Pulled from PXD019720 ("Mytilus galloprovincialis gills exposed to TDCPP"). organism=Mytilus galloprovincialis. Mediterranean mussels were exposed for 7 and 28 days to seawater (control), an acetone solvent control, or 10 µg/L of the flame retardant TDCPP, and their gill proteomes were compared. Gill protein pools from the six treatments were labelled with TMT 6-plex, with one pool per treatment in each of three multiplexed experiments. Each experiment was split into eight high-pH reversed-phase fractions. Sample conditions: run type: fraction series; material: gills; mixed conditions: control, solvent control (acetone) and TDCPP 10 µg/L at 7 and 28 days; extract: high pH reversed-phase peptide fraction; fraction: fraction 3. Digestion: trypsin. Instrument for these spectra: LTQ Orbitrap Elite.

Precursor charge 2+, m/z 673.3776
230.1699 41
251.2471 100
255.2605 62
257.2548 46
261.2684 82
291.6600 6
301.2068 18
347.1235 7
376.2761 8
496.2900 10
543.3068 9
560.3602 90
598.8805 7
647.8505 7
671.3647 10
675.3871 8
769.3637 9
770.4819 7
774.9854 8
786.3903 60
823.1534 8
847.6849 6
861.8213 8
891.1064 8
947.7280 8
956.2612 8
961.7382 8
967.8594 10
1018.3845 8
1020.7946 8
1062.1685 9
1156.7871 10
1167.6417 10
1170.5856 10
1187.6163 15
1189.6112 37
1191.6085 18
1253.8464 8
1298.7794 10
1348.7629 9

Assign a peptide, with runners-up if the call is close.
(+229.16)-ANQQDPSK(+229.16)
Match confidence: firm, 98%

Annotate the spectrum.
230.17 cleaved tag, 301.21 b1, 376.28 y1, 543.31 b3, 560.36 y3, 671.36 b4, 675.39 y4, 769.36 b5-NH3, 786.39 b5

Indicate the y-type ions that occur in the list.
y1, y3 and y4.